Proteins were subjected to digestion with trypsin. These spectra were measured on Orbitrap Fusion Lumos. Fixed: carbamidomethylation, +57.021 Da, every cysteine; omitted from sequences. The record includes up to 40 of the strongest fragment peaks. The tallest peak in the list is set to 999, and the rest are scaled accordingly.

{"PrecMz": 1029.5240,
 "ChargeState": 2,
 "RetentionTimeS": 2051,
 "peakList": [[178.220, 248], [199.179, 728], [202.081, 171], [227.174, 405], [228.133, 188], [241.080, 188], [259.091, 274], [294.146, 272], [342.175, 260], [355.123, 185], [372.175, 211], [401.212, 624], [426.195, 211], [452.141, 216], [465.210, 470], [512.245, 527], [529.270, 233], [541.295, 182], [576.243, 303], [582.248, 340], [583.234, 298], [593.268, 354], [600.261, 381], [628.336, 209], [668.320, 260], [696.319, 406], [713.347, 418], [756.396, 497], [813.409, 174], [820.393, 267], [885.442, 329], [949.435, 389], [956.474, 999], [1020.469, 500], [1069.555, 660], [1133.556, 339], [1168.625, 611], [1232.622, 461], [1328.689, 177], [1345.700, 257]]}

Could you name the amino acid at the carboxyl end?
That is lysine (K).

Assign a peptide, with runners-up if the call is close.
LIEENNIVIAEGAVQGNM[+15.9949]K (0.99)

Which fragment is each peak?
199.179	a2
227.174	b2
228.133	internal-NI
241.080	internal-EE-H2O
259.091	internal-EE
294.146	y2
342.175	internal-NNI
372.175	internal-IEE
401.212	y4-CH4SO
465.210	y4
529.270	y5-CH4SO
576.243	y5-NH3
593.268	y5
628.336	y6-CH4SO
696.319	b6-NH3
713.347	b6
756.396	y8-CH4SO
820.393	y8
885.442	y9-CH4SO
949.435	y9
956.474	y10-CH4SO
1020.469	y10
1069.555	y11-CH4SO
1133.556	y11
1168.625	y12-CH4SO
1232.622	y12
1328.689	y13-NH3
1345.700	y13